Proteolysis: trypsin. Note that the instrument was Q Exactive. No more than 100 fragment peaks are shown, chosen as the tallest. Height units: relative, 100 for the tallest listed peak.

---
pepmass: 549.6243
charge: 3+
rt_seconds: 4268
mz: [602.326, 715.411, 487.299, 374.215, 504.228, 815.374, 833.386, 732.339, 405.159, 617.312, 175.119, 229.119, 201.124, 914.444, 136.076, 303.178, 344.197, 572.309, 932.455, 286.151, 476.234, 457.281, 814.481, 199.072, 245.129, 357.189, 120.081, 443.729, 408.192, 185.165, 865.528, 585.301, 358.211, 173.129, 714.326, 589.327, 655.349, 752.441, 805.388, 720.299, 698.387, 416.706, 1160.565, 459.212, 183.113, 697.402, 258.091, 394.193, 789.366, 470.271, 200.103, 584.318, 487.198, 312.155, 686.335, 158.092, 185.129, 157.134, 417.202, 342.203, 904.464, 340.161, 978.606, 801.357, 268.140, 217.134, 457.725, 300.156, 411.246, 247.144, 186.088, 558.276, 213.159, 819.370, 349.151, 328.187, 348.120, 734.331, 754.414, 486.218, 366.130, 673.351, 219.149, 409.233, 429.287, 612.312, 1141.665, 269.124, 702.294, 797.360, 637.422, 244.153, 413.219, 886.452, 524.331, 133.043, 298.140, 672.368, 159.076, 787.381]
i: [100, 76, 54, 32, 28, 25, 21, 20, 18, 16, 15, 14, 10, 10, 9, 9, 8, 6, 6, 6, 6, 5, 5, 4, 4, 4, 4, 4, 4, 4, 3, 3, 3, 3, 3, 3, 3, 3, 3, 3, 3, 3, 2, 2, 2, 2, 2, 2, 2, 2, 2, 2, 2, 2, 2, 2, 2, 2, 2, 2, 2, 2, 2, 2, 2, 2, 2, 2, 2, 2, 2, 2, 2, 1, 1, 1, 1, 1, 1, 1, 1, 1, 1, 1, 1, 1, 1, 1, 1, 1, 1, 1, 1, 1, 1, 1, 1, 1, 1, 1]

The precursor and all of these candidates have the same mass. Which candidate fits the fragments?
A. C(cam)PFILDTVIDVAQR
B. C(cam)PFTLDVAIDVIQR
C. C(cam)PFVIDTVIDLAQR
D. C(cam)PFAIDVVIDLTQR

Candidate C, C(cam)PFVIDTVIDLAQR. In terms of matched b and y ions, the counts are 5 for A, 9 for B, 17 for C and 4 for D.

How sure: confident
Fragment matches: y5 602.326; y6 715.411; y4 487.299; y3 374.215; b4 504.228; b7-H2O 815.374; b7 833.386; b6 732.339; b3 405.159; b5 617.312; y1 175.119; ID internal 229.119; TV internal 201.124; b8-H2O 914.444; y2 303.178; PFV internal 344.197; PFVID internal 572.309; b8 932.455; y2-NH3 286.151; a4 476.234; PFVI internal 457.281; y7 814.481; PF internal 245.129; y3-NH3 357.189; Imm-F 120.081; VI-CO internal 185.165; y5-NH3 585.301; y6^2+ 358.211; TV-CO internal 173.129; b6-H2O 714.326; a7 805.388; y6-NH3 698.387; b10 1160.565; TV-H2O internal 183.113; y6-H2O 697.402; b2 258.091; y4-NH3 470.271; AQ internal 200.103; y5-H2O 584.318; y1-NH3 158.092; LA internal 185.129; LA-CO internal 157.134; IDL internal 342.203; a8 904.464; PF-CO internal 217.134; DLA internal 300.156; FV internal 247.144; VI internal 213.159; VID internal 328.187; b4-H2O 486.218; PFVIDT internal 673.351; FV-CO internal 219.149; y4^2+ 244.153; a1 133.043
Likely co-fragmented peptide: TGYGQYLLDLLHVR (3+, m/z 549.97): b2 159.076; y3 411.246; y4 524.331; y5 637.422; y6 752.441; y7 865.528; y8 978.606; y9 1141.665